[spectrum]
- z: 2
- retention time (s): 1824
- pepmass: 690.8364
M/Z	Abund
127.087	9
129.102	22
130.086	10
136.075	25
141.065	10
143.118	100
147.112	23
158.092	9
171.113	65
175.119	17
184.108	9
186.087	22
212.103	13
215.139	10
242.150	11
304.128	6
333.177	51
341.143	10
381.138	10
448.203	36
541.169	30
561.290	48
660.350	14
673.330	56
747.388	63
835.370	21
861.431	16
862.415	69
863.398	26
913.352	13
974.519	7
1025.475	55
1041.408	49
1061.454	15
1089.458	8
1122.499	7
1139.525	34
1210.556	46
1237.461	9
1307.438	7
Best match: AVANYDSVLDGEK
Confidence: 99%
PTMs: none; Share of listed intensity explained: 67%; Bond coverage: 10 of 12; Protein match: Peroxisomal multifunctional enzyme type 2 (LOC409986, A0A7M7H4U4); Residues: 70-82; Organism: Apis mellifera; Residues the ladder does not order: A1-V2, G11-E12
Peaks accounted for:
y1-H2O 129.102
y1-NH3 130.086
imm. Y 136.075
a2 143.118
y1 147.112
internal-AN-CO 158.092
b2 171.113
internal-AN 186.087
b3 242.150
y3 333.177
y4 448.203
y5 561.290
y6 660.350
y7 747.388
y8 862.415
y9 1025.475
y10-NH3 1122.499
y10 1139.525
y11 1210.556

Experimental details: The sample was sourced from Apis mellifera. Proteins were digested with trypsin. Acquisition instrument: Q Exactive.